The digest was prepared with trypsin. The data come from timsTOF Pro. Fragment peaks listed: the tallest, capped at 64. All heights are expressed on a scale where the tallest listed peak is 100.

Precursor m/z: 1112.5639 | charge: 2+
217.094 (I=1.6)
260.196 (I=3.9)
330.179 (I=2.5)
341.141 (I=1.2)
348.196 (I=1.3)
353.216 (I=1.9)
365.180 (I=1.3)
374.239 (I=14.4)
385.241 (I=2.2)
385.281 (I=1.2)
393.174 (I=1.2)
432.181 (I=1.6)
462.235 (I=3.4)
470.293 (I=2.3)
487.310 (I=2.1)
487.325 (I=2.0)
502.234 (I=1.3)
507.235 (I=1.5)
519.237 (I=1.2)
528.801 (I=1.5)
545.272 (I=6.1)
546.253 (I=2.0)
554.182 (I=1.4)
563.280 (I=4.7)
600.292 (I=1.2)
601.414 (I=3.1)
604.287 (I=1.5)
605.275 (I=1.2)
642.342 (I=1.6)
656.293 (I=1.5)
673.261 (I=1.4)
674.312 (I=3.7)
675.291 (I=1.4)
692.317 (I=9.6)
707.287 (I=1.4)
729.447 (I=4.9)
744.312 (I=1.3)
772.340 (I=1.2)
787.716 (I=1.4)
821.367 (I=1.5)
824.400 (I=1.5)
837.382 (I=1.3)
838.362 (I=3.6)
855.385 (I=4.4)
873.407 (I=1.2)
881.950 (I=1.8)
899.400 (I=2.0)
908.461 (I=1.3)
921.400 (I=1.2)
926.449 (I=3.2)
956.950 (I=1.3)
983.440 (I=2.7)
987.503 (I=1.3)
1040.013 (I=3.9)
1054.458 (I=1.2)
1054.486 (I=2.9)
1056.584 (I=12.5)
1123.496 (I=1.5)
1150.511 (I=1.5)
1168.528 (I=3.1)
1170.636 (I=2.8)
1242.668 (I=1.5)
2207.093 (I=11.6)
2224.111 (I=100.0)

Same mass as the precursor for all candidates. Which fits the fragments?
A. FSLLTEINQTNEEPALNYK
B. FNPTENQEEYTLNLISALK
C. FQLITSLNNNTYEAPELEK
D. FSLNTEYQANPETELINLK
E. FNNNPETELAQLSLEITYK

D, peptide FSLNTEYQANPETELINLK.

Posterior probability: 99%
Peak annotations:
260.196 y2
374.239 y3
487.325 y4
729.447 y6
1056.584 y9
528.801 y9++
1170.636 y10
881.950 y15++
348.196 b3
462.235 b4
563.280 b5
692.317 b6
855.385 b7
983.440 b8
1054.486 b9
1168.528 b10
470.293 y4-NH3
217.094 b2-H2O
330.179 b3-H2O
545.272 b5-H2O
546.253 b5-NH3
674.312 b6-H2O
675.291 b6-NH3
837.382 b7-H2O
838.362 b7-NH3
1150.511 b10-H2O
2224.111 prec